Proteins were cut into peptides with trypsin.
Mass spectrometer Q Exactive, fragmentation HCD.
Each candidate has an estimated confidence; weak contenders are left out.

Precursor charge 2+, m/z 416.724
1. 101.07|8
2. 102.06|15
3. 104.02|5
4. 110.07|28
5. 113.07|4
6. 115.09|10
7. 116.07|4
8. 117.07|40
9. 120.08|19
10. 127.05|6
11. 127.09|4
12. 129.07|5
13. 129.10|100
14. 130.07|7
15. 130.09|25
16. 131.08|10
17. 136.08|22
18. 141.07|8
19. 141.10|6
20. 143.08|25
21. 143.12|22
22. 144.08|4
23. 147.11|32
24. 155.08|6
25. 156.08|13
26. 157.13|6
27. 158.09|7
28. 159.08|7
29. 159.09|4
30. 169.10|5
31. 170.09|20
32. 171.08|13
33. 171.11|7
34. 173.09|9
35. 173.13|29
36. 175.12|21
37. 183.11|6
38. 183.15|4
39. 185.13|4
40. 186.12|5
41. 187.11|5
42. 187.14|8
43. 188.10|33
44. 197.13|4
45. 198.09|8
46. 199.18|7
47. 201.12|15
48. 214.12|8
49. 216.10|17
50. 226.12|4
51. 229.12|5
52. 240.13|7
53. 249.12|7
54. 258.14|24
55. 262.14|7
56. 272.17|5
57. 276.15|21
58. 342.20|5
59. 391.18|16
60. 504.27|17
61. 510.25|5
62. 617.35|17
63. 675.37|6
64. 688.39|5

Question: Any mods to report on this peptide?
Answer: Yes. Reportable: carbamidomethylation on the N-terminus.

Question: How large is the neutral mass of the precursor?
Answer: 831.433 Da [(m/z − 1.00728) × 2].

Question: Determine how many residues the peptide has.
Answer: Number of residues: 7.

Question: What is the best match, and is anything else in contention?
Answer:
1) [Carbamidomethyl]-SALLDEK - fairly high

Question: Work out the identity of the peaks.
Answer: 102.06: imm. E, 117.07: a1, 129.10: y1-H2O, 130.09: y1-NH3, 147.11: y1, 188.10: a2, 198.09: b2-H2O, 216.10: b2, 258.14: y2-H2O, 276.15: y2, 342.20: int(LLD), 391.18: y3, 504.27: y4, 617.35: y5, 688.39: y6

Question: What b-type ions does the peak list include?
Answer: b2.